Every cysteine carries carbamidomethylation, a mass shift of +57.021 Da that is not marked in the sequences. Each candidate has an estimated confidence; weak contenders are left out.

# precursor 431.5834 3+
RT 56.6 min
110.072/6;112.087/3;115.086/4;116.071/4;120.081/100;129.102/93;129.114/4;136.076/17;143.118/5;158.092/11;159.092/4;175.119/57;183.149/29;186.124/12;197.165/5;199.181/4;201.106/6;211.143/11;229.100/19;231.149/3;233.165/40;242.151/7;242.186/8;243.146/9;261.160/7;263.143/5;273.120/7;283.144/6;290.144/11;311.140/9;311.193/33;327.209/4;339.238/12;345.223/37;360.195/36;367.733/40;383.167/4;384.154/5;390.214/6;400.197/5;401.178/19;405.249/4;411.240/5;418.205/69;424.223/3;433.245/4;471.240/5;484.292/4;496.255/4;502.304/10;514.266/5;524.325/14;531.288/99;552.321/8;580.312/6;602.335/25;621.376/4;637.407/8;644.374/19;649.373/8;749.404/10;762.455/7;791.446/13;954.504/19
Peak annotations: 112.09 is immonium R-NH3, 120.08 is immonium F, 129.11 is immonium R, 136.08 is immonium Y, 158.09 is y1-NH3, 175.12 is y1, 183.15 is a2, 211.14 is b2, 233.17 is int(FI-CO), 242.15 is int(IQ), 242.19 is int(LK), 261.16 is int(FI), 273.12 is y2-NH3, 283.14 is int(YF-CO), 290.14 is y2, 311.14 is int(YF), 339.24 is b3, 400.20 is y3-H2O, 401.18 is y3-NH3, 405.25 is int(LKY), 418.21 is y3, 424.22 is int(YFI), 484.29 is b4-H2O, 502.30 is b4, 514.27 is y4-NH3, 531.29 is y4, 552.32 is int(LKYF), 621.38 is a5, 644.37 is y5, 649.37 is b5, 762.46 is b6, 791.45 is y6, 954.50 is y7
Assignment: PLKYFIIQDR [secure]
Molecular formula: C62H97N15O15
Explained intensity: 60%
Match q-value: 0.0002
Species: Homo sapiens
Neutral mass: 1291.728 Da
Peptide ends: one end was not made by the enzyme

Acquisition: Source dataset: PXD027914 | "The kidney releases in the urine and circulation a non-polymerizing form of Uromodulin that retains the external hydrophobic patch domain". Sample origin: Homo sapiens. Recorded for this sample: material: urine; method: Orbitrap Exploris 480, FAIMS 3 compensation voltages, 180 min gradient. Enzyme used for proteolysis: trypsin. Fragmentation technique: HCD.